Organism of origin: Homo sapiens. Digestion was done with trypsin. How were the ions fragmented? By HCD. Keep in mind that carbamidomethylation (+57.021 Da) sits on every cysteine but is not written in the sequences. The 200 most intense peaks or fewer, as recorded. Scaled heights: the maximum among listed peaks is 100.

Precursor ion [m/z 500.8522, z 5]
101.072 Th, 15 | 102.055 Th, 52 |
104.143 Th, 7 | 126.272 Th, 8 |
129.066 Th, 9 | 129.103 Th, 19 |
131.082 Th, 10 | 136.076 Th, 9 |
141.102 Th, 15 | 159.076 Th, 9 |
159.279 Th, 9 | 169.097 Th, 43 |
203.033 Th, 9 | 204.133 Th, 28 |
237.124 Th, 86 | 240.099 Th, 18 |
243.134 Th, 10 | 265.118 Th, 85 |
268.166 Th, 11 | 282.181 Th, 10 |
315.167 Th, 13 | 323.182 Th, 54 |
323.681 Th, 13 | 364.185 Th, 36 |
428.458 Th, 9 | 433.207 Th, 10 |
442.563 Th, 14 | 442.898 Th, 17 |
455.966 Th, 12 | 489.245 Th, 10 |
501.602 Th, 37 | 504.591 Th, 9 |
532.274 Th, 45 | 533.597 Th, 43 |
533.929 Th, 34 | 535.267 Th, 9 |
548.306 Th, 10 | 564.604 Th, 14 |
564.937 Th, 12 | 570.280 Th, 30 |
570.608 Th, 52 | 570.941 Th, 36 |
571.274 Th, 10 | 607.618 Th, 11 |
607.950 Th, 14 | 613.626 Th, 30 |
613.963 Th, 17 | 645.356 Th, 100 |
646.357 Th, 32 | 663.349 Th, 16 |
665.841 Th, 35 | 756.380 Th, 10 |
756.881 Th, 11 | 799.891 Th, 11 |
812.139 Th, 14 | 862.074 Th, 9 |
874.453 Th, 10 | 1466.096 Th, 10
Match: TYVPALEQSADGHKETGAPSKEGK
Confidence: fairly confident
PTMs: none | Formula: C107H170N30O39 | Monoisotopic mass: 2499.2241 Da | Precursor mass error: +0.2 ppm | Share of listed intensity explained: 67% | Bonds covered: 11 of 23 | Taxon: Homo sapiens | Measured neutral mass: 2499.225 Da | Order taken from the database: T1-Y2, P4-A5, E7-Q8, A10-D11, G12-E15, T16-A18, S20-E22, G23-K24
Marked peaks: 101.072 [Q immonium], 102.055 [E immonium], 129.066 [internal-GA], 129.103 [y1-H2O+], 131.082 [internal-SA-CO], 136.076 [Y immonium], 141.102 [internal-PA-CO], 159.076 [internal-SA], 169.097 [internal-PA], 204.133 [y2+], 237.124 [a2+], 243.134 [internal-LE], 265.118 [b2+], 268.166 [internal-VPA], 282.181 [internal-PAL], 315.167 [y3-H2O+], 323.182 [y6++], 323.681 [y6++ M+1], 364.185 [b3+], 442.563 [y13+++], 442.898 [y13+++ M+1], 504.591 [y15+++], 532.274 [b5+], 533.597 [y16+++], 533.929 [y16+++ M+1], 548.306 [y5+], 645.356 [b6+], 646.357 [b6+ M+1], 663.349 [y13++], 756.380 [y15++], 756.881 [y15++ M+1], 799.891 [y16++], 874.453 [y9+]